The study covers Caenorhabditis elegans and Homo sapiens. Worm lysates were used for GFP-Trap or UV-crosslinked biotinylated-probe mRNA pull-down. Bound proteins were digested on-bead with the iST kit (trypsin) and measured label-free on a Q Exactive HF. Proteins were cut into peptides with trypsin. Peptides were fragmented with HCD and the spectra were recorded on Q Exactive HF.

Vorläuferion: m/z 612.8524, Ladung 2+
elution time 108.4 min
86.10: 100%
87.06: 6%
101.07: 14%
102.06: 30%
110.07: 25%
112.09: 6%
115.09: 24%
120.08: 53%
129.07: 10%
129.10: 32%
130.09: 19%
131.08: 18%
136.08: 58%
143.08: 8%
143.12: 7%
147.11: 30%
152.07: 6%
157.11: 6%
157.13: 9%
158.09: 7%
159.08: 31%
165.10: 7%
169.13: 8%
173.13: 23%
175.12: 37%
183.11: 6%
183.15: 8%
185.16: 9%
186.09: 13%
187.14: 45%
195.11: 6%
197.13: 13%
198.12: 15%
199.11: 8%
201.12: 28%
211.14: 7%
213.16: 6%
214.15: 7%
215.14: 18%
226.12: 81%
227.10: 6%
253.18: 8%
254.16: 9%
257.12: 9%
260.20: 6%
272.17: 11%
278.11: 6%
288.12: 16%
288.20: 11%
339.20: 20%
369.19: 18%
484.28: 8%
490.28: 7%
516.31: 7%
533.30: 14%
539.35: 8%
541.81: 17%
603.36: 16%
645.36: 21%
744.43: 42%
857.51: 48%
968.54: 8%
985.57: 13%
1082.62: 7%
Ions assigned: 175.12 y(1), 516.31 y(4), 645.36 y(5), 744.43 y(6), 857.51 y(7), 985.57 y(8), 1082.62 y(9), 541.81 y(9)^2+, 143.08 b(2), 157.11 y(1)-H2O, 158.09 y(1)-NH3, 968.54 y(8)-NH3, 484.28 y(8)-H2O^2+, 533.30 y(9)-NH3^2+, 115.09 a(2), 339.20 internal PQI, 86.10 imm(L/I), 101.07 imm(Q), 102.06 imm(E), 112.09 imm(R-NH3)
Possible peptides:
  AAPQIVEVIER: 0.99
Modified residues: none | Monoisotopic mass: 1223.6874 Da | Precursor mass error: +2.3 ppm | Explained intensity: 37% | Bonds covered: 7 of 10 | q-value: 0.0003 | Order not fixed by the main ion series: V8-E10